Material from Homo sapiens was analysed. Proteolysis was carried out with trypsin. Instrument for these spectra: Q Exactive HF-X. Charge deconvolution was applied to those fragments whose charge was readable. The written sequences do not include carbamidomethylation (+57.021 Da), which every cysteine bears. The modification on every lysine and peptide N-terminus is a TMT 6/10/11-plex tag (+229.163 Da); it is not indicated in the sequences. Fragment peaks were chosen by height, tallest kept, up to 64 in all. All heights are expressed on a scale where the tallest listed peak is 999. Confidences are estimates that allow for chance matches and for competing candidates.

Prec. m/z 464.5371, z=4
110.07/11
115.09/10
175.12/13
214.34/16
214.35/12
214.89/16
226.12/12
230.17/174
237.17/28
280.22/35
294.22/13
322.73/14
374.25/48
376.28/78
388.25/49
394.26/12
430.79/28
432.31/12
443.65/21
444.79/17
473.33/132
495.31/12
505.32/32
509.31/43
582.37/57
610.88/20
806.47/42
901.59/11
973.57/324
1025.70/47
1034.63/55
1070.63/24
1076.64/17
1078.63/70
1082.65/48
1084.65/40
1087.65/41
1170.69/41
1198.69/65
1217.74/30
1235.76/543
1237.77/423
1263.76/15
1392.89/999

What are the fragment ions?
376.28 y1+, 473.33 y2+, 237.17 y2++, 294.22 b1++, 394.26 b3++, 973.57 b5+, 1070.63 b6+, 1198.69 b7+, 1170.69 a7+, 230.17 tag ion

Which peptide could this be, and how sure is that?
KAEADPQAIPK
Est. probability: 0.99

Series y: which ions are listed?
y1 and y2.

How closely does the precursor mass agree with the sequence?
With a calculated m/z of 464.5369, the error comes to +0.5 ppm.

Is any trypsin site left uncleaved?
1 altogether: after K1.

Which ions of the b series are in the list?
b1, b3, b5, b6 and b7.